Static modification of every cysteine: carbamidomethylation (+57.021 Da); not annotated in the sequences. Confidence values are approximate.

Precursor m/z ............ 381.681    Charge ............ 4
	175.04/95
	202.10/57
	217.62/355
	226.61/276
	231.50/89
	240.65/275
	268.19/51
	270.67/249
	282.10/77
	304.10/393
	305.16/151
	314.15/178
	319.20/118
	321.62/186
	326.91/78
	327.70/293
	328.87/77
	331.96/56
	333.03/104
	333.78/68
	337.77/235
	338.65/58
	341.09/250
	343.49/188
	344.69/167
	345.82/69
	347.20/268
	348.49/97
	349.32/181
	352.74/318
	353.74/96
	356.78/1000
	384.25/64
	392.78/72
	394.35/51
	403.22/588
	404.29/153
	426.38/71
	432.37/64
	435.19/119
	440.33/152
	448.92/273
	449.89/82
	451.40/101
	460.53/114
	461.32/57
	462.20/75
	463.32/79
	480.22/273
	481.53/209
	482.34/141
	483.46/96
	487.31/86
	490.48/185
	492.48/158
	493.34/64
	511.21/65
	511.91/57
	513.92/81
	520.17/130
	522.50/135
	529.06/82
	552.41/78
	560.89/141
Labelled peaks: 175.04 y1 +R | 304.10 y2 +E | 403.22 y3 +V | 392.78 y6++ +EN[Deamidated]H | 480.22 b4 | 435.19 b7++ +M[Oxidation]LE | 268.19 b2-H2O | 462.20 b4-H2O | 404.29 y3 isotope
Possible peptides:
  ERGHM[Oxidation]LEN[Deamidated]HVER (prob. 0.90)
Protein match: Inter-alpha-trypsin inhibitor heavy chain H1 (ITIH1, P19827) | Protein's organism: Homo sapiens | Precursor neutral mass: 1522.695 Da | Stretches of unproven order: E1-H4, M5-L6, N8-H9

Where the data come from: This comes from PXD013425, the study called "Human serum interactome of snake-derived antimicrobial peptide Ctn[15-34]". The sample material stems from Homo sapiens. Digestion of the proteins employed trypsin. Acquired on LTQ Orbitrap Velos with CID. MS2 resolution: low (0.5 m/z tolerance).